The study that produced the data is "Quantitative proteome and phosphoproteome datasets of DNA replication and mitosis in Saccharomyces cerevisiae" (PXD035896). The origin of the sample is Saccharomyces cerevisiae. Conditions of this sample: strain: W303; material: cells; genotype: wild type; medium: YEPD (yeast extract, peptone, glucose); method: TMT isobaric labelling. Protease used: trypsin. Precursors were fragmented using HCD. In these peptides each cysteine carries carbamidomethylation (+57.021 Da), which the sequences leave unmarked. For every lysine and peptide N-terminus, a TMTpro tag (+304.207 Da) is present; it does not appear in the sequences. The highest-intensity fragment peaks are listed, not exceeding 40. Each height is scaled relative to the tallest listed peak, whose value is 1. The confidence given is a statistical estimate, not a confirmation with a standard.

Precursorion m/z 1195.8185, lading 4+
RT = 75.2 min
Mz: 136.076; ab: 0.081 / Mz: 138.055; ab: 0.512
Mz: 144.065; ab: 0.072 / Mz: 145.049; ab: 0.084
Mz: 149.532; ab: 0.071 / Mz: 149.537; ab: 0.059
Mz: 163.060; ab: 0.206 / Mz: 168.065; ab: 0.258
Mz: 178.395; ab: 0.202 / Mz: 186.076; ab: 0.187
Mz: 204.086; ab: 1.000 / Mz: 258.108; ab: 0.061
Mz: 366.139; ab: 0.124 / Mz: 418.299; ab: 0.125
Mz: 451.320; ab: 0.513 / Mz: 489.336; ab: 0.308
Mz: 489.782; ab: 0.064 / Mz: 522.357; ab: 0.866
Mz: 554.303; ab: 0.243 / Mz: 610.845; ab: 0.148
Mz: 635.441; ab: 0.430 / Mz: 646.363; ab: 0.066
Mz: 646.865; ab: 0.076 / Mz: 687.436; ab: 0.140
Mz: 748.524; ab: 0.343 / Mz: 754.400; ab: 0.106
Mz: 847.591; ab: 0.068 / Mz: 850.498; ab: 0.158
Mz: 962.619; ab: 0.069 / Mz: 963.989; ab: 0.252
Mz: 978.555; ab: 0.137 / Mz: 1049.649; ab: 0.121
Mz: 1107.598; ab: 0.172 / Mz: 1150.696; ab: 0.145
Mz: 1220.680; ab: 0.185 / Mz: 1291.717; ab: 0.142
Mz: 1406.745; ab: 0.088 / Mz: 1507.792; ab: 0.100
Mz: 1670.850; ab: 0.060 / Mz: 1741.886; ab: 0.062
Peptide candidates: no confident match
Precursor neutral mass: 4779.245 Da